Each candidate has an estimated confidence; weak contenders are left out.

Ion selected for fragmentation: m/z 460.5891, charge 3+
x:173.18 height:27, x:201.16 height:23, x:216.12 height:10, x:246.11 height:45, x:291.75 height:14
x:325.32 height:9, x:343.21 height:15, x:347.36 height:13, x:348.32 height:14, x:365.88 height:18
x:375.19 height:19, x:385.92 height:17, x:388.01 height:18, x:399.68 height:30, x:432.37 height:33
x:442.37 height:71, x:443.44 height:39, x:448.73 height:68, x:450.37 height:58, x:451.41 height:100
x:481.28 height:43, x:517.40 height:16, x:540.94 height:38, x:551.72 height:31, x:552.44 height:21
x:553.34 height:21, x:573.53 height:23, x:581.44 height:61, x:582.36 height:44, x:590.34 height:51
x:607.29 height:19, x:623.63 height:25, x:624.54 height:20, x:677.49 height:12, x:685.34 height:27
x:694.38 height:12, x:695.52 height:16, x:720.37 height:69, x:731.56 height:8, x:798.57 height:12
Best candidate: TVKVEQLTGGYGK
Match probability: 90%
Also possible: none
Calculated monoisotopic mass: 1378.7456 Da
Error: -0.1 ppm
Bonds covered: 4 of 12
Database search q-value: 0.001
Observed mass: 1378.745 Da
Residues the ladder does not order: T1-V2, K3-Q6, G9-K13
Annotation:
  481.28 y5
  291.75 y6++
  695.52 y7
  348.32 y7++
  590.34 y11++
  201.16 b2
  685.34 b6
  343.21 b6++
  798.57 b7
  399.68 b7++
  450.37 b8++
  173.18 a2

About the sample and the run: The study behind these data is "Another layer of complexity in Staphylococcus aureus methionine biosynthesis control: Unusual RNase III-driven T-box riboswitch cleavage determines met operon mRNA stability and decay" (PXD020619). This one is from Staphylococcus aureus subsp. aureus str. Newman. Recorded for this sample: strain: Newman; material: cells; medium: chemically defined medium without methionine; treatment: methionine addition after methionine deprivation; dose: 10 mM methionine. Protease used: trypsin. Low-resolution MS/MS; allow 0.5 m/z on fragment masses.